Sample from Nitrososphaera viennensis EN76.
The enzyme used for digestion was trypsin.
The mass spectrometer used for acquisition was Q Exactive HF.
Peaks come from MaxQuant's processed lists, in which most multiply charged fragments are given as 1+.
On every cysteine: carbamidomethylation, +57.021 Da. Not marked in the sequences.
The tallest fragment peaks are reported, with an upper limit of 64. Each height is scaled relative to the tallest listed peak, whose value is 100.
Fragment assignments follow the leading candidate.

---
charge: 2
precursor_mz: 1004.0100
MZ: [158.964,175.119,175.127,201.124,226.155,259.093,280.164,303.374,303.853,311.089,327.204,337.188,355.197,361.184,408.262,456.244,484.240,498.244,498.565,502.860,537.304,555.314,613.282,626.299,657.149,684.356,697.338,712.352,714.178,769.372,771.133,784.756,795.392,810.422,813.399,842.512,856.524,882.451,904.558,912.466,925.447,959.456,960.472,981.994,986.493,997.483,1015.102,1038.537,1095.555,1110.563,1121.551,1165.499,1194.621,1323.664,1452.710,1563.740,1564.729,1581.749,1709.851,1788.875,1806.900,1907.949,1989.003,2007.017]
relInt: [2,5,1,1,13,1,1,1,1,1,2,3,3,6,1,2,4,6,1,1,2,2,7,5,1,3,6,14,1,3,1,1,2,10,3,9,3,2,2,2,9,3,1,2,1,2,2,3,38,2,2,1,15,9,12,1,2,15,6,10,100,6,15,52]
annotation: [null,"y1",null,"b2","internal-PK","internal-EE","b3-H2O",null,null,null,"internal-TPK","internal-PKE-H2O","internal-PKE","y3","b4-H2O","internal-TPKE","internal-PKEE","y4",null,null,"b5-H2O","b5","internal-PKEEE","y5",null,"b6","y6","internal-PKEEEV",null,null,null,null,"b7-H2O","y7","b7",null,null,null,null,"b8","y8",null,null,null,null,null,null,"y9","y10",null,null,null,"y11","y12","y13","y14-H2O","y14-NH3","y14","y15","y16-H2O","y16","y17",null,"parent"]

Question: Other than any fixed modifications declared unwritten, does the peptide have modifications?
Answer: The answer is no.

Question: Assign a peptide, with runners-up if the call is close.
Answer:
1) VTPKEEEVGLDLAQHGER - 99%

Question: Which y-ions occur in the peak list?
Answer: y1, y3, y4, y5, y6, y7, y8, y9, y10, y11, y12, y13, y14, y15, y16 and y17.

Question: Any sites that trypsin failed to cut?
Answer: Yes; the enzyme missed 1, after K4.

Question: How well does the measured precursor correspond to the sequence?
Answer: The calculated value is m/z 1004.0107, and the resulting error is -0.7 ppm.

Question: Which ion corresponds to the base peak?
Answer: Peak at m/z 1806.900, assigned y16: the last 16 residues (PKEEEVGLDLAQHGER), charge 1+.